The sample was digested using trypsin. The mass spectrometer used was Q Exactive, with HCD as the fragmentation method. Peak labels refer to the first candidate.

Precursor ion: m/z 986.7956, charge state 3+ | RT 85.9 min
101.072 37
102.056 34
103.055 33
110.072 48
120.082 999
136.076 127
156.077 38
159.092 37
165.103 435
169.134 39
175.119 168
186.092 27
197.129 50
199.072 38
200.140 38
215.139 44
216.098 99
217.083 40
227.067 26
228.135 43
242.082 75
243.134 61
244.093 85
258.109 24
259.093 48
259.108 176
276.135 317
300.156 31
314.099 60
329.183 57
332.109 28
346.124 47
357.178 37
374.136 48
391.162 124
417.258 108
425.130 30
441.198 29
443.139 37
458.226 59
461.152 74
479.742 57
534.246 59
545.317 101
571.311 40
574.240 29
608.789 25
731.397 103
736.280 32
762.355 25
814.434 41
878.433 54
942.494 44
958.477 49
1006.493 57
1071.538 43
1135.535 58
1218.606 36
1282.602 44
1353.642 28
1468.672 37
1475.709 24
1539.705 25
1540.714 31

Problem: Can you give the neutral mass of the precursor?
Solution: From (m/z − 1.00728) × 3 we get 2957.365 Da.

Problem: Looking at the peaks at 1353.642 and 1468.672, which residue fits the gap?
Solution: Peak-to-peak difference 115.030; matches aspartate (D), residue mass 115.027.

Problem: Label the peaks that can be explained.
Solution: 101.072 [immonium Q] | 102.056 [immonium E] | 120.082 [immonium F] | 159.092 [immonium W] | 175.119 [y_1] | 197.129 [internal-IT-H2O] | 199.072 [internal-SE-H2O] | 200.140 [internal-NI-CO] | 215.139 [internal-IT] | 216.098 [internal-TN] | 217.083 [internal-SE] | 228.135 [internal-NI] | 243.134 [internal-EI] | 244.093 [internal-QD] | 258.109 [internal-EQ] | 259.093 [internal-EE] | 259.108 [b_2-NH3] | 276.135 [b_2] | 300.156 [internal-LAD] | 314.099 [internal-DSE-H2O] | 329.183 [internal-ITN] | 332.109 [internal-DSE] | 346.124 [internal-SEE] | 357.178 [internal-NIE] | 374.136 [b_3-NH3] | 391.162 [b_3] | 417.258 [y_2] | 458.226 [internal-EITN] | 461.152 [internal-DSEE] | 545.317 [y_3] | 731.397 [y_4] | 736.280 [b_6] | 814.434 [y_5-CH4SO] | 878.433 [y_5] | 942.494 [y_6-CH4SO] | 1006.493 [y_6] | 1071.538 [y_7-CH4SO] | 1135.535 [y_7] | 1218.606 [y_8-CH4SO] | 1282.602 [y_8] | 1353.642 [y_9] | 1468.672 [y_10] | 1475.709 [y_11-CH4SO] | 1539.705 [y_11] | 1540.714 [y_11 M+1]

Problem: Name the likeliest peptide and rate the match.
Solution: FQDSEEITNIELADAFEQM[Oxidation]WQK[GG]R (very high)

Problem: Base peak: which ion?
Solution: m/z 120.082 is assigned as immonium F, that is, the immonium ion of phenylalanine.

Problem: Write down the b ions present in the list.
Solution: b2, b3 and b6.